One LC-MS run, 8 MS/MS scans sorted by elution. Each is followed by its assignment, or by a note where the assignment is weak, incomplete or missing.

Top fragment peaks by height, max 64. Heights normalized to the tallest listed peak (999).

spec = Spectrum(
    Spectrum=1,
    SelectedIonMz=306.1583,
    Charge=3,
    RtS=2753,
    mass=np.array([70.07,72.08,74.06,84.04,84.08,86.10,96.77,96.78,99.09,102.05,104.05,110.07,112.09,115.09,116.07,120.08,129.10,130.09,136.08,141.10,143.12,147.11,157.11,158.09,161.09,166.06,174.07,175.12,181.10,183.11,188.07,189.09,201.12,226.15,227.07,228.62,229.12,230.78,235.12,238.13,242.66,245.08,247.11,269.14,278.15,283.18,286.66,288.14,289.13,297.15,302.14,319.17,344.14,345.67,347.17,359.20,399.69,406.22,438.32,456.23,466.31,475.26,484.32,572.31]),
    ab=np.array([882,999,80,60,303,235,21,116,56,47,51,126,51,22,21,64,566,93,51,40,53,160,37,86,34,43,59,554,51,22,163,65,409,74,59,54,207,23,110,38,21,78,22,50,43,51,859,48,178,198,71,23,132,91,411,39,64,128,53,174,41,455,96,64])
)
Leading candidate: VEDPKGDR selected as M+1 90%
Peaks accounted for: 175.12 = y1 | 347.17 = y3 | 475.26 = y4 | 238.13 = y4++ | 572.31 = y5 | 286.66 = y5++ | 229.12 = b2 | 344.14 = b3 | 157.11 = y1-H2O | 158.09 = y1-NH3 | 278.15 = y5-NH3++ | 399.69 = y7-H2O++ | 201.12 = a2 | 226.15 = int PK | 227.07 = int ED-H2O | 245.08 = int ED | 283.18 = int PKG | 70.07 = Imm-P | 72.08 = Imm-V | 84.04 = Imm-E-H2O | 84.08 = Imm-K-NH3 | 102.05 = Imm-E | 112.09 = Imm-R-NH3

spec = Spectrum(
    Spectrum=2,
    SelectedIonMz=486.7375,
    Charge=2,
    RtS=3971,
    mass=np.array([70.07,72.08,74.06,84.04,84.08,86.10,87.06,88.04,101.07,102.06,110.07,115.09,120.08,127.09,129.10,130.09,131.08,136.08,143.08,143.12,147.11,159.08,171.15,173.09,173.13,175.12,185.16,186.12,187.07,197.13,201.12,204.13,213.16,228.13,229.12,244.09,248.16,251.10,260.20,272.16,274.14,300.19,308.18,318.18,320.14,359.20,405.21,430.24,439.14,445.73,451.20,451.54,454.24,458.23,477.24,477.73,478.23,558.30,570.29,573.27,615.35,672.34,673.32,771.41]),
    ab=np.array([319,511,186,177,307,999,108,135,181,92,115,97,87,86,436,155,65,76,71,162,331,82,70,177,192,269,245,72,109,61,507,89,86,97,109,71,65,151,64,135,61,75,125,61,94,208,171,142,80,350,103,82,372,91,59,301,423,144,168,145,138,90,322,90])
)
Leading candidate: AN[Deamidated]LDQAPSR 80%; none of these 20%
Peaks accounted for: 175.12 = y1 | 359.20 = y3 | 430.24 = y4 | 558.30 = y5 | 673.32 = y6 | 187.07 = b2 | 159.08 = a2 | 477.73 = precursor-H2O++ | 478.23 = precursor-NH3++ | 70.07 = Imm-P | 84.04 = Imm-Q-NH3 | 86.10 = Imm-L/I | 88.04 = Imm-D | 101.07 = Imm-Q

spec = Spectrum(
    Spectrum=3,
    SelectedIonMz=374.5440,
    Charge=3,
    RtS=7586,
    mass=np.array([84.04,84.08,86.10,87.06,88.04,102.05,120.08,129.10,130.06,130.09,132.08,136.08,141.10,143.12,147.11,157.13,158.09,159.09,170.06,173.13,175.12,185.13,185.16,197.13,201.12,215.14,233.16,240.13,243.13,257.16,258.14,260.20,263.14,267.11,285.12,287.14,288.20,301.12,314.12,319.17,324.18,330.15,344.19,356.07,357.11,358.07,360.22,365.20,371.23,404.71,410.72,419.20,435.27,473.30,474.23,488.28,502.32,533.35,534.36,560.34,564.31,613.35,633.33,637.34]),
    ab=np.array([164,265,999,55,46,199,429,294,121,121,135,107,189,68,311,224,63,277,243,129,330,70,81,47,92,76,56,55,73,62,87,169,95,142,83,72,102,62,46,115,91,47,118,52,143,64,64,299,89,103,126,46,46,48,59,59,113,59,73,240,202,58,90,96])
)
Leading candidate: [Carbamidomethyl]-KASFEIELK 55%; K[Carbamidomethyl]ASFEIELK 15%; none of these 30%
Localization is not certain.
Peaks accounted for for the leading candidate: 147.11 = y1 | 260.20 = y2 | 502.32 = y4 | 257.16 = b2 | 344.19 = b3 | 129.10 = y1-H2O | 130.09 = y1-NH3 | 371.23 = y3-H2O | 613.35 = y5-H2O | 240.13 = b2-NH3 | 120.08 = b2-H2O++ | 474.23 = b4-NH3 | 84.04 = Imm-E-H2O | 84.08 = Imm-K-NH3 | 86.10 = Imm-L/I | 102.05 = Imm-E

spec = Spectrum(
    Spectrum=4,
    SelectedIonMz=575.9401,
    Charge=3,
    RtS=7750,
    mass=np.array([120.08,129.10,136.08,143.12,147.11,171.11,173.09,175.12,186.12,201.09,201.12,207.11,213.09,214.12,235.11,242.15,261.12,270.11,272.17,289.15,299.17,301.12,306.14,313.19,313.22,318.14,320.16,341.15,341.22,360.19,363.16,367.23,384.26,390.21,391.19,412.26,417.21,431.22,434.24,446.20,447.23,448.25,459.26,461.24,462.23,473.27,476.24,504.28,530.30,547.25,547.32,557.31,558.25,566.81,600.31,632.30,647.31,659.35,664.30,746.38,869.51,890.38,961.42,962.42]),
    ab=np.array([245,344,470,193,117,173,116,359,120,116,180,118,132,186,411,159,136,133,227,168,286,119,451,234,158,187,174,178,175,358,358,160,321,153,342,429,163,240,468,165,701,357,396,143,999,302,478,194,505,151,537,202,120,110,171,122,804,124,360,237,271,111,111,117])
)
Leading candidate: VNFTTDETAVAEGGSAR selected as M+1 90%
Peaks accounted for: 175.12 = y1 | 390.21 = y4 | 447.23 = y5 | 647.31 = y7 | 746.38 = y8 | 214.12 = b2 | 462.23 = b4 | 961.42 = b9-H2O | 962.42 = b9-NH3 | 186.12 = a2 | 434.24 = a4 | 242.15 = int AVA | 363.16 = int NFT | 120.08 = Imm-F

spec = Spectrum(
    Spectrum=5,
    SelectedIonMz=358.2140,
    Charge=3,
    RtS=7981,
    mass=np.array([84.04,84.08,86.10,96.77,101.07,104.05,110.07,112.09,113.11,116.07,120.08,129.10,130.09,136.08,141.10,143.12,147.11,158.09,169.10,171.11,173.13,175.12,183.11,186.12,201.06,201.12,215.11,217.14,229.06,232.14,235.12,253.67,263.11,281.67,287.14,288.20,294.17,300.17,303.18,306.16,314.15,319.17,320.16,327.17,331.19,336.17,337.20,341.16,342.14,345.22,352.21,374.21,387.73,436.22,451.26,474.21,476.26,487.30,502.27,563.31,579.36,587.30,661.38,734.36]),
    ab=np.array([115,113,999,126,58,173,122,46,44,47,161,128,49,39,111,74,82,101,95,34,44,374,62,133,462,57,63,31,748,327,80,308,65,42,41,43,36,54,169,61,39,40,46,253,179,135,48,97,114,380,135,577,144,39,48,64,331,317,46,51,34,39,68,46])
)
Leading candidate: QGLLK[Carbamidomethyl]MIGR 75%; none of these 25%
Peaks accounted for: 175.12 = y1 | 232.14 = y2 | 345.22 = y3 | 476.26 = y4 | 661.38 = y5 | 331.19 = y5++ | 387.73 = y6++ | 215.11 = y2-NH3 | 579.36 = b5-H2O | 101.07 = a1 | 158.09 = a2 | 352.21 = precursor-H2O+++ | 84.04 = Imm-Q-NH3 | 86.10 = Imm-L/I | 104.05 = Imm-M | 112.09 = Imm-R-NH3

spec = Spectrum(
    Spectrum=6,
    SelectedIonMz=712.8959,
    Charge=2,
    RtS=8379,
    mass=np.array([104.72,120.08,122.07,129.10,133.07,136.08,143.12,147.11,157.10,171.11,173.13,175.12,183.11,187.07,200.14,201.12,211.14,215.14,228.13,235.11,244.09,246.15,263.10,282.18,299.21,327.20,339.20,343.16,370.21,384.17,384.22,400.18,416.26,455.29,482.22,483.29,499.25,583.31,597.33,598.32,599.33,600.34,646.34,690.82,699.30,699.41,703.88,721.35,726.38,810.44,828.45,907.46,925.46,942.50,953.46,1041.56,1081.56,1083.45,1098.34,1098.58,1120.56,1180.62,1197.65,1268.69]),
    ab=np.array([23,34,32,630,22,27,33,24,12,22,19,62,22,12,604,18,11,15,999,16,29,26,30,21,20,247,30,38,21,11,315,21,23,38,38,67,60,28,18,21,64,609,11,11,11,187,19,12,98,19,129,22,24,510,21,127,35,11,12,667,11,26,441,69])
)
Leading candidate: [Carbamidomethyl]-VAVGVNEVPSGLAR 85%; none of these 15%
Peaks accounted for: 175.12 = y1 | 246.15 = y2 | 416.26 = y4 | 600.34 = y6 | 699.41 = y7 | 828.45 = y8 | 942.50 = y9 | 1041.56 = y10 | 1098.58 = y11 | 1197.65 = y12 | 599.33 = y12++ | 1268.69 = y13 | 157.10 = b1 | 228.13 = b2 | 327.20 = b3 | 384.22 = b4 | 483.29 = b5 | 597.33 = b6 | 726.38 = b7 | 583.31 = y6-NH3 | 810.44 = y8-H2O | 1081.56 = y11-NH3 | 1180.62 = y12-NH3 | 129.10 = a1 | 200.14 = a2 | 299.21 = a3 | 455.29 = a5 | 703.88 = precursor-H2O++ | 143.12 = int AV-CO | 171.11 = int AV | 244.09 = int NE | 343.16 = int VNE | 370.21 = int VGVN | 400.18 = int GVNE

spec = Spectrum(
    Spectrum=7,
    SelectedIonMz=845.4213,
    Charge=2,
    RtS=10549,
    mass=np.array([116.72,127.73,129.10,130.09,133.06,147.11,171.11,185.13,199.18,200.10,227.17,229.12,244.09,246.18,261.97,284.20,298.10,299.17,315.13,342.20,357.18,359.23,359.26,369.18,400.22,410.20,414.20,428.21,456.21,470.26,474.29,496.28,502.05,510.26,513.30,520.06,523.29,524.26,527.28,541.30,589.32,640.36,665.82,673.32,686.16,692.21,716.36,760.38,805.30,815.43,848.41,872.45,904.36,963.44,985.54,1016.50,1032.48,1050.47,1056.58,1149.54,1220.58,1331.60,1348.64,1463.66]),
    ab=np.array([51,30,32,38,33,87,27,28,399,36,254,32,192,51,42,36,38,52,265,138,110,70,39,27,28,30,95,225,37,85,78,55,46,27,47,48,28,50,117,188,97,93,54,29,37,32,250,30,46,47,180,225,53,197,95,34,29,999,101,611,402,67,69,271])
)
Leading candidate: ILDQSVADMQS[Formyl]DLVK 90%
Peaks accounted for: 147.11 = y1 | 246.18 = y2 | 359.26 = y3 | 474.29 = y4 | 589.32 = y5 | 848.41 = y7 | 963.44 = y8 | 1220.58 = y11 | 1348.64 = y12 | 1463.66 = y13 | 227.17 = b2 | 342.20 = b3 | 470.26 = b4 | 129.10 = y1-H2O | 130.09 = y1-NH3 | 665.82 = y12-H2O++ | 199.18 = a2 | 357.18 = int LDQ

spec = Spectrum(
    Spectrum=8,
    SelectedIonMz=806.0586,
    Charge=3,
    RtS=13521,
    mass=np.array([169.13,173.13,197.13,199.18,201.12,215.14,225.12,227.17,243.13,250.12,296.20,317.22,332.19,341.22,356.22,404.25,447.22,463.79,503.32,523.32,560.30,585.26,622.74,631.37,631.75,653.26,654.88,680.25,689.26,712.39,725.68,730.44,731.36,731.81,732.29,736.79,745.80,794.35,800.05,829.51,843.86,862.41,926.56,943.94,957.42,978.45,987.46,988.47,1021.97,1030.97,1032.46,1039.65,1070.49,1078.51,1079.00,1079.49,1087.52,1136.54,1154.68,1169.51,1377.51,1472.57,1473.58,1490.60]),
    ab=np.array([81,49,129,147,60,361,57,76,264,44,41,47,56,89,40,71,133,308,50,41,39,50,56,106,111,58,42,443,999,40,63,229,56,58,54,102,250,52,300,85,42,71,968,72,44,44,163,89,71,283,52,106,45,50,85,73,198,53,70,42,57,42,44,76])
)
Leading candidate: ELLSSYDFPGDDIPVVQVSGLK plus a potassium ion in place of a proton (+37.956 Da), site not determined 90%
Peaks accounted for: 317.22 = y3 | 404.25 = y4 | 503.32 = y5 | 631.37 = y6 | 730.44 = y7 | 829.51 = y8 | 926.56 = y9 | 463.79 = y9++ | 1039.65 = y10 | 1154.68 = y11 | 712.39 = y14++ | 862.41 = y16++ | 943.94 = y17++ | 987.46 = y18++ | 1030.97 = y19++ | 1087.52 = y20++ | 243.13 = b2 | 356.22 = b3 | 1377.51 = b12 | 1490.60 = b13 | 978.45 = y18-H2O++ | 1021.97 = y19-H2O++ | 1078.51 = y20-H2O++ | 1079.00 = y20-NH3++ | 225.12 = b2-H2O | 1472.57 = b13-H2O | 215.14 = a2 | 800.05 = precursor-H2O+++ | 169.13 = int PV-CO | 173.13 = int LS-CO | 197.13 = int PV | 199.18 = int LL-CO | 201.12 = int LS | 227.17 = int LL | 296.20 = int PVV | 523.32 = int PVVQV | 1473.58 = b13-H2O iso1

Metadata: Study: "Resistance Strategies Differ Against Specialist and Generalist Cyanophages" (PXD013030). Conditions of this sample: organism: Synechococcus; treatment: cyanophage infection. Enzyme used for proteolysis: trypsin. Run on Q Exactive, fragmented with HCD.